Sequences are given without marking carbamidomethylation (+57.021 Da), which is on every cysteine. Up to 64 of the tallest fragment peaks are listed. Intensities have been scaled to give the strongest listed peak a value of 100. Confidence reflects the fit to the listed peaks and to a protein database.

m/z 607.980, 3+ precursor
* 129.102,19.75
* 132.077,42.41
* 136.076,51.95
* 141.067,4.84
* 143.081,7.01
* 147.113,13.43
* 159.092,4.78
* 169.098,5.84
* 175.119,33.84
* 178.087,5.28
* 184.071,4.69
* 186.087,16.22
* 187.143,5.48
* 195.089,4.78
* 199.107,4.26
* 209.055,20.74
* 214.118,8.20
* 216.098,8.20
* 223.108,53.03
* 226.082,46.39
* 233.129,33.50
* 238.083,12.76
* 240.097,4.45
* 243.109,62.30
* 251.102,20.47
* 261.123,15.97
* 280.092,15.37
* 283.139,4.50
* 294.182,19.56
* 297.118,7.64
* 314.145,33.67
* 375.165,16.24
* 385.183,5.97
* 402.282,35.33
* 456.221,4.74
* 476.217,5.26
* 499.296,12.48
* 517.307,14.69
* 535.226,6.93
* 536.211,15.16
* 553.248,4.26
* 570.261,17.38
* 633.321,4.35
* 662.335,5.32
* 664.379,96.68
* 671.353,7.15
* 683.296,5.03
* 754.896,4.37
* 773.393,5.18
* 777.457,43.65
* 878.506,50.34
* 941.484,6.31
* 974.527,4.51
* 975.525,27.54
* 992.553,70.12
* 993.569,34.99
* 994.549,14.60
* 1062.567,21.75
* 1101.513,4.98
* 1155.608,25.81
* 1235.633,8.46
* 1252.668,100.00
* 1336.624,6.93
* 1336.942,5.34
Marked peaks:
136.076  immonium Y
143.081  int AA
175.119  y1
186.087  int AN
214.118  int AAA
216.098  int NT
226.082  b2-NH3
233.129  int PY-CO
243.109  b2
261.123  int PY
283.139  int ANP
297.118  b3-NH3
314.145  b3
375.165  int NPY
385.183  b4
402.282  y3
456.221  b5
476.217  int PYNT
499.296  y4-H2O
517.307  y4
570.261  b6
664.379  y5
754.896  y13++
777.457  y6
878.506  y7
974.527  y8-H2O
975.525  y8-NH3
992.553  y8
1155.608  y9
1235.633  y10-NH3
1252.668  y10
Peptide matches:
1) NQAAANPYNTIFDVKR - 99%
Mods: none; Molecular formula: C80H124N24O25; Monoisotopic mass: 1820.9169 Da; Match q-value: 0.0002

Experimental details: The sample under study is from Verticillium dahliae JR2. The sample: strain: JR2; material: mycelium; medium: potato dextrose medium; time: 72 h growth; extract: GFP-Trap affinity pull-down. Enzyme used for proteolysis: trypsin. Analysis was carried out on Q Exactive HF. Where isotope peaks gave a fragment's charge, it was converted to its singly charged m/z.